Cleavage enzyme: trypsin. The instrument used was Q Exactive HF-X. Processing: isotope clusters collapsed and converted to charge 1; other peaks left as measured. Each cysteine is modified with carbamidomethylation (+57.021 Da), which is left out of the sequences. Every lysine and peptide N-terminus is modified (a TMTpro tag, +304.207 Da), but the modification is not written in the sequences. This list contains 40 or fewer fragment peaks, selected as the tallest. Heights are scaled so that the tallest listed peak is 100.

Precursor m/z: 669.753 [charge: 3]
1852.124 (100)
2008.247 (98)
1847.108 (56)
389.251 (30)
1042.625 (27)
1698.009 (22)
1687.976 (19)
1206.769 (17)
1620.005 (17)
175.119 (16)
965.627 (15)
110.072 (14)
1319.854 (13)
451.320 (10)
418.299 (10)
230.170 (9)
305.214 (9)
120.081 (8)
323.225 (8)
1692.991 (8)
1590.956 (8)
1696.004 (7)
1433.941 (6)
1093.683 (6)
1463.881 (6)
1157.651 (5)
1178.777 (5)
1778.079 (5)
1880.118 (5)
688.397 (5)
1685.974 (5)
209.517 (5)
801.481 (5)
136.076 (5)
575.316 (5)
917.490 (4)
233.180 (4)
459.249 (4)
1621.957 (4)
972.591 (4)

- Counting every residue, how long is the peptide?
  It contains 13 residues.

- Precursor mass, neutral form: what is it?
  Neutral mass: 2006.237 Da; formula: (m/z − 1.00728) × 3.

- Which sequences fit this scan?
  IKDAGLILADTLR, very strong, 99%

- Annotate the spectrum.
  175.119,y1
305.214,cleaved tag
389.251,y3
418.299,b1
575.316,y5
688.397,y6
801.481,y7
965.627,b3
1042.625,y10
1093.683,b5
1157.651,y11
1178.777,a6
1206.769,b6
1319.854,b7

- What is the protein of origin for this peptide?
  Hydroxyacid-oxoacid transhydrogenase, mitochondrial (ADHFE1, A0A9F2KVH1), residues 395 to 407.

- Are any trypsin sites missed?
  The number of missed sites is 1: after K2.